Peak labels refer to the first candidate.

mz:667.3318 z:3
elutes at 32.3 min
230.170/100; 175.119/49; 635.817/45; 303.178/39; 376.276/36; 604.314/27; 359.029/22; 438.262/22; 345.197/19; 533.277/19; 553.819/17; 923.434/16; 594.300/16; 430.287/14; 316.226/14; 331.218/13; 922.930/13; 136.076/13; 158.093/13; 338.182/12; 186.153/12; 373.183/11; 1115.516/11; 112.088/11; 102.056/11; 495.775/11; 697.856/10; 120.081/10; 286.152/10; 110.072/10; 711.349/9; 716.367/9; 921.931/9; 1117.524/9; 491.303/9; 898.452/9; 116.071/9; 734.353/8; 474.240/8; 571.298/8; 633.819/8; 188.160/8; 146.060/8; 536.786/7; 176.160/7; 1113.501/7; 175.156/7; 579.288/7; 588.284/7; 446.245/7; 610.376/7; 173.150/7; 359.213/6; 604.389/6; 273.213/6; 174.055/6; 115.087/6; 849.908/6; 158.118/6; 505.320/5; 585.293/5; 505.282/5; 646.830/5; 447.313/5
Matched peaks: y1 +R at 175.119, y2 +Q at 303.178, y4 +FE at 579.288, b1 +[+229.1629]-D at 345.197, b2 +E at 474.240, b3 +N at 588.284, b6^2 +EW[+31.9898]K[+229.1629] at 646.830, b7^2 +E at 711.349, y1-NH3 at 158.093, y2-NH3 at 286.152, y7-NH3^2 at 633.819, a2 at 446.245, imm(E) at 102.056, imm(R-NH3) at 112.088, imm(F) at 120.081, intact tag at 230.170
Putative peptide: [+229.1629]-DENEW[+31.9898]K[+229.1629]EFEQR [85%]
Modifications: a TMT 6/10/11-plex tag on the N-terminus, dioxidation on W5 and a TMT 6/10/11-plex tag on K6 | Elemental formula: C81[13C]8H132N20[15N]2O30 | Monoisotopic mass: 1998.9689 Da | Error: +2.3 ppm | Matched intensity: 36% | Bond coverage: 7 of 10 | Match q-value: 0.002 | Source protein: Protein CDV3 (Cdv3, Q4VAA2) | Position in protein: 106-116 | Neutral mass: 1998.974 Da | Stretches of unproven order: E4-K6, F8-E9

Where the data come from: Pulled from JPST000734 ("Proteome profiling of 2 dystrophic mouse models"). Sample origin: Mus musculus. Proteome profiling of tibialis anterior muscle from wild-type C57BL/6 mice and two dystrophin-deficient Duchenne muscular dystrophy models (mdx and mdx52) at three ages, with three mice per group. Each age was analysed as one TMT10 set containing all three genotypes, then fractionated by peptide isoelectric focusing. Conditions of this sample: strain: C57BL/6 background; material: tibialis anterior muscle; health: mixed: healthy and Duchenne muscular dystrophy models; time: 80 weeks of age; multiplexed genotypes: wild type, mdx, mdx52 (3 mice each); fraction: IEF fraction 31. Protease: trypsin. How were the spectra acquired? On Q Exactive, using HCD.